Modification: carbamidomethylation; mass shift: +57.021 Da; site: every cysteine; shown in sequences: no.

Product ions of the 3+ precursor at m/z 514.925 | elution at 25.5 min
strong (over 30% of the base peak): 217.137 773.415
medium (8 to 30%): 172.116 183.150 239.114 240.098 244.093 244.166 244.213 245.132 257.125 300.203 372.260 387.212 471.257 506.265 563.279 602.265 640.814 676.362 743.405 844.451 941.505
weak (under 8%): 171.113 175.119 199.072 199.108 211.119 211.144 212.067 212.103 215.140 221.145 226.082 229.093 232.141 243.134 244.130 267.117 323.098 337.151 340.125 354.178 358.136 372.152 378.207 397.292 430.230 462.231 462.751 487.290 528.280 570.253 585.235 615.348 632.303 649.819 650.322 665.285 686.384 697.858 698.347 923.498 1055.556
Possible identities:
1) MIENNPTGAQDKPK | 0.99
Modified residues: none
Formula: C64H107N19O23S
Theoretical neutral mass: 1541.7508 Da
Intensity explained: 40%
Backbone bonds with an ion: 10 of 13
Protein's organism: Entamoeba histolytica
Precursor neutral mass: 1541.753 Da
Peaks accounted for: 244.17 y2; 372.26 y3; 487.29 y4; 615.35 y5; 686.38 y6; 743.41 y7; 844.45 y8; 941.51 y9; 471.26 y9^2; 1055.56 y10; 528.28 y10^2; 649.82 y12^2; 245.13 b2; 602.27 b5; 923.50 y9-H2O; 640.81 y12-H2O^2; 697.86 y13-NH3^2; 585.24 b5-NH3; 217.14 a2; 340.13 int. ENN-H2O; 358.14 int. ENN; 372.15 int. GAQD; 570.25 int. PTGAQD; 650.32 y12^2 iso1
Probable co-eluting peptide: QQPLTTEGR, charge 2, m/z 515.27; its peaks: 175.12 y1; 232.14 y2; 257.13 b2; 354.18 b3; 462.23 y4; 563.28 y5; 676.36 y6; 773.42 y7

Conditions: Biological source: Entamoeba histolytica HM-1:IMSS. Conditions of this sample: strain: HM-1:IMSS; material: trophozoites; genotype: empty vector (pEhEx-HA mock); treatment: DSP crosslinking; medium: BIS medium; extract: anti-HA co-immunoprecipitation eluate. The proteins had been digested by trypsin. Instrument: Orbitrap Fusion Lumos.